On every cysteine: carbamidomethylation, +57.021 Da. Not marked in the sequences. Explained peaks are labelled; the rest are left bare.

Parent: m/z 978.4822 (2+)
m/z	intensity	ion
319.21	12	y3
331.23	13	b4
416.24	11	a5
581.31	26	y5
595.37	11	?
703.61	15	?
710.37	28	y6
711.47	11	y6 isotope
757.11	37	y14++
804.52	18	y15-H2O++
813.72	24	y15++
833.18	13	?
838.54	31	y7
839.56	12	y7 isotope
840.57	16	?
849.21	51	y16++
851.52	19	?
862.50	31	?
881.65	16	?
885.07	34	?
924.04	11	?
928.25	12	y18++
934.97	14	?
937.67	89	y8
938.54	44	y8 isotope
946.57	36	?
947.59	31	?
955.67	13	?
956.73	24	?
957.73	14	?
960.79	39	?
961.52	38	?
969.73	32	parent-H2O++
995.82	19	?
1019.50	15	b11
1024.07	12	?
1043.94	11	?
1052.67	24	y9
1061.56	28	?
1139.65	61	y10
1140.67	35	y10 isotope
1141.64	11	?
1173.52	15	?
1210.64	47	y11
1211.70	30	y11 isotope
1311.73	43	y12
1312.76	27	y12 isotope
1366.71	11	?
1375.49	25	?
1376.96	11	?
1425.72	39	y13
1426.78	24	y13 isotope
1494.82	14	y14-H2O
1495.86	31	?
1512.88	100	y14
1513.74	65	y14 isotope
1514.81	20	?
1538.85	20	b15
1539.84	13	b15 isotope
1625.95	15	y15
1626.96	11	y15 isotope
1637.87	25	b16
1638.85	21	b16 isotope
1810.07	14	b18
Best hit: TSAAISNTASDVKEYVGDK, probability 99%
Chemical formula: C82H134N22O33 | Mass error: +0.8 ppm | Matched intensity: 66% | Bonds covered: 16 of 18 | Protein match: Uncharacterized protein (NWMN_0651, A0A0H3K7G8)

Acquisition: The biological material was derived from Staphylococcus aureus subsp. aureus str. Newman. Sample conditions: strain: Newman; material: cells; medium: chemically defined medium without methionine; treatment: methionine addition after methionine deprivation; dose: 10 mM methionine; time: 60 min after methionine addition; method: Orbitrap Elite, label-free. Digestion of the proteins employed trypsin. The technique used to fragment the peptides was CID. MS2 resolution: low (0.5 m/z tolerance).